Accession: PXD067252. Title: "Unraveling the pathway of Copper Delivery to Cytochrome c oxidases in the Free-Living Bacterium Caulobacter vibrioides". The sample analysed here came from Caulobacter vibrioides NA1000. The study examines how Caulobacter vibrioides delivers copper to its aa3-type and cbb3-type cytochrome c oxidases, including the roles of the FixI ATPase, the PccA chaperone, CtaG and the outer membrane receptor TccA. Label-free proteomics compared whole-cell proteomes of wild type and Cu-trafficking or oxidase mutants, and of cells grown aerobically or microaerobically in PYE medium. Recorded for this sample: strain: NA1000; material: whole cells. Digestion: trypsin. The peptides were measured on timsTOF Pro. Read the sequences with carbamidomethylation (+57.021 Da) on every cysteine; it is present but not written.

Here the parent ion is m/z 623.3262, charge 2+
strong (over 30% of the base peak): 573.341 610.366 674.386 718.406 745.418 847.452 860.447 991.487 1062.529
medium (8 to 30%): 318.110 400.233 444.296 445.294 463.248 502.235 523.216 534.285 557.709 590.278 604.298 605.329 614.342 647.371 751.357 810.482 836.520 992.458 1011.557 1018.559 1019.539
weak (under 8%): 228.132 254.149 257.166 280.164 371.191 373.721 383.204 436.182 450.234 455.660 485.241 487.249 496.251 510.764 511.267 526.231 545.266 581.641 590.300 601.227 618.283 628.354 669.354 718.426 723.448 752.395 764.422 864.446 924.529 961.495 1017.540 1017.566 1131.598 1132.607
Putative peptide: SFSNSLPIPQR
Estimated confidence: 90%
Molecular formula: C55H88N16O17 | Mass error: -10.8 ppm | Protein match: Chaperone protein dnaK (CCNA_01543, A0A0H3C6X4) | Residues: 261-271 | Organism: Caulobacter vibrioides | Measured neutral mass: 1244.638 Da
Peaks accounted for: y3-17 (383.204), y3 (400.233), b4 (436.182), b5 (523.216), y5 (610.366), b6-18 (618.283), y6 (723.448), y7 (810.482), y8 (924.529), y9 (1011.557)
Probable co-eluting peptide: LNGLEALATTGGK (2+), giving b2 (228.132), y5 (463.248), y6 (534.285), y7 (647.371), y8 (718.406), y9 (847.452), y12 (1131.598)